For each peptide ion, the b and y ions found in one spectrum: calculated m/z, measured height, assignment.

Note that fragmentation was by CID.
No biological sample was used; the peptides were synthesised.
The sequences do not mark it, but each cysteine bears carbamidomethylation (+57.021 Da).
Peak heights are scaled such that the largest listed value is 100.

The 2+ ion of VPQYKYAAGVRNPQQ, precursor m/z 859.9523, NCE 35
```text
1522.78 | 5 "y13"
1394.72 | 19 "y12"
1347.72 | 25 "b12"
1233.67 | 19 "b11"
1231.65 | 32 "y11"
1103.56 | 100 "y10"
1077.57 | 33 "b10"
978.50 | 13 "b9"
940.50 | 61 "y9"
921.48 | 35 "b8"
869.46 | 40 "y8"
850.45 | 24 "b7"
810.42 | 97 "y14++"
798.42 | 62 "y7"
786.92 | 74 "b14++"
779.41 | 18 "b6"
761.89 | 34 "y13++"
741.40 | 15 "y6"
722.89 | 4 "b13++"
697.86 | 13 "y12++"
674.36 | 6 "b12++"
642.33 | 52 "y5"
617.34 | 5 "b11++"
616.35 | 22 "b5"
489.76 | 2 "b9++"
488.25 | 13 "b4"
486.23 | 6 "y4"
461.25 | 2 "b8++"
372.19 | 11 "y3"
325.19 | 3 "b3"
```

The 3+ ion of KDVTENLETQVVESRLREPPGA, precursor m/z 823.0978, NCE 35
```text
1170.10 | 100 "y21++"
1161.11 | 8 "b20++"
1158.56 | 2 "b10"
1112.58 | 60 "y20++"
1064.06 | 51 "b18++"
1063.05 | 76 "y19++"
1030.51 | 1 "b9"
1012.52 | 40 "y18++"
999.53 | 6 "b17++"
982.54 | 4 "y9"
948.00 | 52 "y17++"
929.46 | 3 "b8"
895.51 | 1 "y8"
890.98 | 25 "y16++"
834.44 | 18 "y15++"
800.41 | 5 "b7"
786.89 | 2 "b14++"
769.92 | 26 "y14++"
743.38 | 3 "b13++"
739.41 | 3 "y7"
719.39 | 4 "y13++"
687.33 | 2 "b6"
678.85 | 1 "b12++"
655.36 | 3 "y12++"
629.32 | 2 "b11++"
626.33 | 2 "y6"
605.83 | 2 "y11++"
573.29 | 4 "b5"
556.30 | 4 "y10++"
491.78 | 11 "y9++"
444.25 | 1 "b4"
343.20 | 4 "b3"
341.18 | 9 "y4"
244.13 | 2 "y3"
```

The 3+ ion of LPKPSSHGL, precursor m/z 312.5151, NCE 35
```text
597.30 | 5 "y6"
411.73 | 100 "y8++"
402.72 | 7 "b8++"
363.20 | 3 "y7++"
```

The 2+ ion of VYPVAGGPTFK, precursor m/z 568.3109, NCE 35
```text
873.48 | 25 "y9"
677.36 | 4 "y7"
606.32 | 7 "y6"
587.32 | 2 "b6"
549.30 | 3 "y5"
530.30 | 5 "b5"
518.78 | 1 "y10++"
459.26 | 1 "b4"
437.25 | 100 "y9++"
263.14 | 7 "b2"
```

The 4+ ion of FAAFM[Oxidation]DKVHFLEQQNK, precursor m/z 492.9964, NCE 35
```text
766.88 | 2 "y12++"
759.40 | 2 "y6"
646.32 | 7 "y5"
607.97 | 48 "y15+++"
605.79 | 3 "b10++"
584.25 | 100 "b5"
560.61 | 7 "y13+++"
532.26 | 4 "b9++"
517.27 | 2 "y4"
511.59 | 1 "y12+++"
484.90 | 5 "b12+++"
453.74 | 2 "y7++"
441.89 | 2 "b11+++"
404.20 | 1 "b10+++"
219.11 | 6 "b2"
```

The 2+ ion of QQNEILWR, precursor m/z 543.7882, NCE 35
```text
912.46 | 3 "b7"
830.45 | 21 "y6"
726.38 | 3 "b6"
716.41 | 8 "y5"
613.29 | 3 "b5"
587.37 | 52 "y4"
500.21 | 2 "b4"
474.28 | 100 "y3"
415.73 | 3 "y6++"
361.20 | 72 "y2"
257.12 | 4 "b2"
175.12 | 11 "y1"
```